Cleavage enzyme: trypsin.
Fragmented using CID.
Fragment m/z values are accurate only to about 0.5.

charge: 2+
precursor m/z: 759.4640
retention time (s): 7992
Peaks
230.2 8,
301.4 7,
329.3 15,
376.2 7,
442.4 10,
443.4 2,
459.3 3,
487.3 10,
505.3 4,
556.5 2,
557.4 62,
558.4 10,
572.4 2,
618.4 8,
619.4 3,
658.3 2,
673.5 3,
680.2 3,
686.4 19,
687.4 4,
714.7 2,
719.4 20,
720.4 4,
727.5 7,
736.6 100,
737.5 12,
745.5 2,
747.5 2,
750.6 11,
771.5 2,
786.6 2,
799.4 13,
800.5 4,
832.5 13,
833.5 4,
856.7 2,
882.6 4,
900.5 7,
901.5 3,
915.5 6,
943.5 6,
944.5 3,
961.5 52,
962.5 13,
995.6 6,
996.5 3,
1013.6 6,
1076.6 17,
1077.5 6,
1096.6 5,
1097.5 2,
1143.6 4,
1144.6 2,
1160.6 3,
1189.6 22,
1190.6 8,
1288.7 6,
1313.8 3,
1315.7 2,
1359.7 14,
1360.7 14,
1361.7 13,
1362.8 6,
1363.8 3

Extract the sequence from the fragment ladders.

The precursor, m/z 759.4640 with charge state 2+, has neutral mass 1516.913 Da.

In the y series, reading runs from the C-terminus and begins at water plus a proton (19.018):
y1 376.2: +357.2 = K(+229.16)
y2 505.3: +129.1 = a gap consistent with E
y3 618.4: +113.1 = L/I
y4 719.4: +101.0 = T
y5 832.5: +113.1 = L/I
y6 961.5: +129.0 = E
y7 1076.6: +115.1 = D
y8 1189.6: +113.0 = L/I
Last y ion to whole peptide (MH+): 328.3 = V with the terminal +229.16

Reading the b ions from the N-terminus, with a proton (1.007) as the start:
b1 329.3: +328.3 = V with the terminal +229.16
b2 442.4: +113.1 = L/I
b3 557.4: +115.0 = D
b4 686.4: +129.0 = E
b5 799.4: +113.0 = L/I
b6 900.5: +101.1 = T
b7 1013.6: +113.1 = L/I
Delta mass, final b ion to full peptide (MH+ minus water): 486.3 = perhaps E + K(+229.16) (order unknown)

From these steps alone: (tmt)-VLDELTL{129.1}K(tmt). I and L are not distinguished.

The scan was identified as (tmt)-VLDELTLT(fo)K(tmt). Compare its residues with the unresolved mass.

129.1: T(fo), 129.043 by calculation
The peptide's calculated mass is 1516.912 Da.

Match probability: 0.90
Fragment ions:
557.4  b3
961.5  y6
1189.6  y8
719.4  y4
686.4  b4
1076.6  y7
329.3  b1
832.5  y5
962.5  y6 M+1
799.4  b5
750.6  precursor-H2O++
487.3  y2-H2O
442.4  b2
558.4  b3 M+1
1190.6  y8 M+1
618.4  y3
900.5  b6
376.2  y1
1077.5  y7 M+1
995.6  b7-H2O
943.5  y6-H2O
1013.6  b7
882.6  b6-H2O
833.5  y5 M+1
687.4  b4 M+1
800.5  b5 M+1
720.4  y4 M+1
505.3  y2
996.5  b7-H2O M+1
901.5  b6 M+1
619.4  y3 M+1
771.5  a5
443.4  b2 M+1